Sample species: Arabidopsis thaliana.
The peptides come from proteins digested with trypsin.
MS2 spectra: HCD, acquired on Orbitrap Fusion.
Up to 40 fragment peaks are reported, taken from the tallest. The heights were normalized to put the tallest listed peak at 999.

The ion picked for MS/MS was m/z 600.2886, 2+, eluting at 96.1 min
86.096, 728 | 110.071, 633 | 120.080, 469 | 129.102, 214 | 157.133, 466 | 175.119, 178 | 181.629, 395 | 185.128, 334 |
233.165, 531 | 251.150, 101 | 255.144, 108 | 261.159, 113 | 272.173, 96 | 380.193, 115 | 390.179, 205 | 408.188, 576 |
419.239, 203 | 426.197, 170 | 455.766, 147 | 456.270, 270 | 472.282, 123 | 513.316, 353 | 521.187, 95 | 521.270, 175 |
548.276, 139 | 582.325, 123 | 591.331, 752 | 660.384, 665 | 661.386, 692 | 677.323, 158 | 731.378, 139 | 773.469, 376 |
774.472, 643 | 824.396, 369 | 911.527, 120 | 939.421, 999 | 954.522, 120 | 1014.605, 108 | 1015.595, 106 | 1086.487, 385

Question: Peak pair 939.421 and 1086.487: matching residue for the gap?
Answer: Peak-to-peak difference 147.066; matches phenylalanine (F), residue mass 147.068.

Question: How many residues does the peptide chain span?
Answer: Residue count: 9.

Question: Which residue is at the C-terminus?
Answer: It is arginine (R).

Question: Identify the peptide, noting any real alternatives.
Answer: IFDFEEFPR
Confidence in the match: 0.99

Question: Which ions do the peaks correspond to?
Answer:
175.119 y1
272.173 y2
419.239 y3
548.276 y4
677.323 y5
824.396 y6
939.421 y7
1086.487 y8
261.159 b2
255.144 y2-NH3
233.165 a2
521.187 internal DFEE
86.096 immonium L/I
120.080 immonium F

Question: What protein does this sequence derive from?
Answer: Enhanced ethylene response protein 5 (EER5, Q8GWE6), residues 204 to 212; the same sequence is also encoded elsewhere (other genes: 1).

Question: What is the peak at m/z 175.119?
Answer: At m/z 175.119 the ion is y1, which denotes the last residue (R), charge 1+.